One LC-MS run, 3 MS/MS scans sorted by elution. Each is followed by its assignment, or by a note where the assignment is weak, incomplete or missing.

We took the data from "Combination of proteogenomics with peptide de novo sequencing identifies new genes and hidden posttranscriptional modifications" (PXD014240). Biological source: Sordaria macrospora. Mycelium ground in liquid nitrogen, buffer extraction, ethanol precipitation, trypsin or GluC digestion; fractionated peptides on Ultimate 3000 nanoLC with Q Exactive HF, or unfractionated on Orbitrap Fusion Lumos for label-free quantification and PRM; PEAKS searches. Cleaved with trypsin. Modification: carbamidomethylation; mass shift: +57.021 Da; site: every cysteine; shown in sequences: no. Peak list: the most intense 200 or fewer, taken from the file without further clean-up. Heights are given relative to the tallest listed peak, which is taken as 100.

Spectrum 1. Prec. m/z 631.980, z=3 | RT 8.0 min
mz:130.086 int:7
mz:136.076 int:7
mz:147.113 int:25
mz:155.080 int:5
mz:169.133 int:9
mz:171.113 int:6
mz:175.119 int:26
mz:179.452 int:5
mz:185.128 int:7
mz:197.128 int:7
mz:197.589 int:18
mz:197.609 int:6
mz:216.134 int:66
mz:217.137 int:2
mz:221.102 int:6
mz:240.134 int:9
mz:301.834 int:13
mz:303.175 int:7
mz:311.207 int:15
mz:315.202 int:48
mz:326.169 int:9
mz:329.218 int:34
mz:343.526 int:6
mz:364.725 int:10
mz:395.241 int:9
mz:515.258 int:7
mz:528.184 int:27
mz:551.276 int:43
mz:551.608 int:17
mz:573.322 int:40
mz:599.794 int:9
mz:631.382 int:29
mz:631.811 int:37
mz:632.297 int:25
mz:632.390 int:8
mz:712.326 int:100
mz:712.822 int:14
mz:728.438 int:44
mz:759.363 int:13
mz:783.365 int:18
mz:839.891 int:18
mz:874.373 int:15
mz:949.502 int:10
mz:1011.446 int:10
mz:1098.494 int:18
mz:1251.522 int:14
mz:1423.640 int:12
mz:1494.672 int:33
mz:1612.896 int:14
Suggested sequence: SKIAAPVESHN[Deamidated]GSNGEPAK, probability 95%
Protein match: Phenylalanine ammonia-lyase (SMACR_05651, A0A8S8ZFE3)
Peak assignments:
147.113 y1+
315.202 y3+
759.363 y8+
1011.446 y10+
1098.494 y11+
1423.640 y14+
712.326 y14++
1494.672 y15+
783.365 y16++
839.891 y17++
216.134 b2+
329.218 b3+
130.086 y1-NH3+
311.207 b3-H2O+
169.133 int PV-CO
185.128 int IA
197.128 int PV
240.134 int AAP
326.169 int PVE
217.137 b2+ M+1
712.822 y14++ M+1

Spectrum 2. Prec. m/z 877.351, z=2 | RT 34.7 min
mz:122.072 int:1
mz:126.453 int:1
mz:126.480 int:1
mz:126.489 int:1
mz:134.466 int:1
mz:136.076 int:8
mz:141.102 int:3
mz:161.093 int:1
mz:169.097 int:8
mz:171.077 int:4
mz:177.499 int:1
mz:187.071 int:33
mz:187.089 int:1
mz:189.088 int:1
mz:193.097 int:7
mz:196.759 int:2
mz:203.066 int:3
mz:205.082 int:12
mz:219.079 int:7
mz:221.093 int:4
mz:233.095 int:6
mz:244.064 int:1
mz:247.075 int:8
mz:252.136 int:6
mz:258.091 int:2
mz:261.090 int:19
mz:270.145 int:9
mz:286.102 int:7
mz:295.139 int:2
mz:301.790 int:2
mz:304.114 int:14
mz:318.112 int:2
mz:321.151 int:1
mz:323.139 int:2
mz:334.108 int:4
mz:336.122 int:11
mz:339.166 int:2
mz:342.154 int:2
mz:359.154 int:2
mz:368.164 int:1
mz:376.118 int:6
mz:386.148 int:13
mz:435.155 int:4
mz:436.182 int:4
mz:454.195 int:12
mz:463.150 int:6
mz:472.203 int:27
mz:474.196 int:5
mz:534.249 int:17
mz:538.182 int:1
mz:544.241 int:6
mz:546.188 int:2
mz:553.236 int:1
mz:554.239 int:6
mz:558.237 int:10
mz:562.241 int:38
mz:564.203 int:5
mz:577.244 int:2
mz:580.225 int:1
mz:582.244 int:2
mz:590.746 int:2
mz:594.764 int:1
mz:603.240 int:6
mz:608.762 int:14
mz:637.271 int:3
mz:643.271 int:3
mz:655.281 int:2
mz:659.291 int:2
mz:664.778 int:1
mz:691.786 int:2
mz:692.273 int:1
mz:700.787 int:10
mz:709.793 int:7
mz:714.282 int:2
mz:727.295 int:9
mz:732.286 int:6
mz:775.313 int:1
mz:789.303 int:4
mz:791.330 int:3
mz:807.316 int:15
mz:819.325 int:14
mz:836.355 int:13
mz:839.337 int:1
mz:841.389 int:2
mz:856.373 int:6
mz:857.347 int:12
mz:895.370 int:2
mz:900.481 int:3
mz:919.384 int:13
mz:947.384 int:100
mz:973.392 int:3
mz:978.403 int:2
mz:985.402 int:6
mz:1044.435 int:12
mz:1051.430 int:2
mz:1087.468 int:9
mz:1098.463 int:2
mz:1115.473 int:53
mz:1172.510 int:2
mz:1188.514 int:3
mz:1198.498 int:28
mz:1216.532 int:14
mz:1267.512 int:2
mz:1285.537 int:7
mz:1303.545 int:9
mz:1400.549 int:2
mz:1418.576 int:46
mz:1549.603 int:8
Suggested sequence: GYFGHPCQPATSDMEG, probability 99%
Protein match: Extracellular serine-rich protein (SMACR_07157, A0A8S8ZQM1); Cleavage: one end was not made by the enzyme
Peak assignments:
205.082 y2+
336.122 y3+
538.182 y5+
807.316 y8+
221.093 b2+
368.164 b3+
562.241 b5+
659.291 b6+
819.325 b7+
947.384 b8+
474.196 b8++
1044.435 b9+
1115.473 b10+
558.237 b10++
1216.532 b11+
608.762 b11++
1303.545 b12+
1418.576 b13+
709.793 b13++
1549.603 b14+
775.313 b14++
187.071 y2-H2O+
318.112 y3-H2O+
789.303 y8-H2O+
1198.498 b11-H2O+
1285.537 b12-H2O+
643.271 b12-H2O++
700.787 b13-H2O++
193.097 a2+
534.249 a5+
791.330 a7+
919.384 a8+
141.102 int PA-CO
161.093 int TS-CO
169.097 int PA
171.077 int TS-H2O
189.088 int TS
203.066 int SD
219.079 int DM-CO
233.095 int ME-CO
247.075 int DM
252.136 int PAT-H2O
258.091 int PC
261.090 int ME
270.145 int PAT
286.102 int TSD-H2O
304.114 int TSD
334.108 int SDM
342.154 int FGH
376.118 int DME
386.148 int PCQ
435.155 int TSDM
463.150 int SDME
472.203 int PATSD
554.239 int PCQPA
603.240 int PATSDM
136.076 immonium Y

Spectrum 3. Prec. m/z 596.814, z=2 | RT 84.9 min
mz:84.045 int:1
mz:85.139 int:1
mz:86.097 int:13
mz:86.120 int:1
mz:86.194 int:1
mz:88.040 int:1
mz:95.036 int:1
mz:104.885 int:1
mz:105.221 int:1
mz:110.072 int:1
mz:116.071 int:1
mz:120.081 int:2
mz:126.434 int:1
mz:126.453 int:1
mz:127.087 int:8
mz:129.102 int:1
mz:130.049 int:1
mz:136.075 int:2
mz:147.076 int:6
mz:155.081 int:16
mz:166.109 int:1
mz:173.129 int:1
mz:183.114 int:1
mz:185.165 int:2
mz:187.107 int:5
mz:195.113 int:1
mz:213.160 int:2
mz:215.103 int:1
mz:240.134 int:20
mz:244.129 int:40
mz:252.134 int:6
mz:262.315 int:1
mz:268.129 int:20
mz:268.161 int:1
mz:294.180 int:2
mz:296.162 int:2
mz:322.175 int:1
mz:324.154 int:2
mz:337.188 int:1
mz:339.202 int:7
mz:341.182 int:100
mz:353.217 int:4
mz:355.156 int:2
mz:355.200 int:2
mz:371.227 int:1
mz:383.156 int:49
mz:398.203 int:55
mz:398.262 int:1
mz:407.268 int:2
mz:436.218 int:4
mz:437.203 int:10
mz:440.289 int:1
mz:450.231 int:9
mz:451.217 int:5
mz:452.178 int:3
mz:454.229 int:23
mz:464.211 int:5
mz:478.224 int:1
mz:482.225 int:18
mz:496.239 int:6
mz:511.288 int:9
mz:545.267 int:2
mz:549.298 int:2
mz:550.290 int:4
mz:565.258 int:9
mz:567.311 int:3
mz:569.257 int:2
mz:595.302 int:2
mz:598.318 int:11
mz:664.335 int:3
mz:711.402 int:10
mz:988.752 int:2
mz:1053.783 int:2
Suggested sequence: D[Dehydrated]GLDVLSLGPPQ, probability 80%
Peak assignments:
147.076 y1+
244.129 y2+
341.182 y3+
398.203 y4+
511.288 y5+
711.402 y7+
268.129 b3+
383.156 b4+
482.225 b5+
130.049 y1-NH3+
324.154 y3-NH3+
464.211 b5-H2O+
664.335 b7-H2O+
240.134 a3+
454.229 a5+
127.087 int GP-CO
155.081 int GP
185.165 int VL-CO
187.107 int DV-CO
195.113 int PP
213.160 int VL
215.103 int DV
252.134 int GPP
355.200 int SLGP
371.227 int LSLG
84.045 immonium Q-NH3
86.097 immonium L/I
88.040 immonium D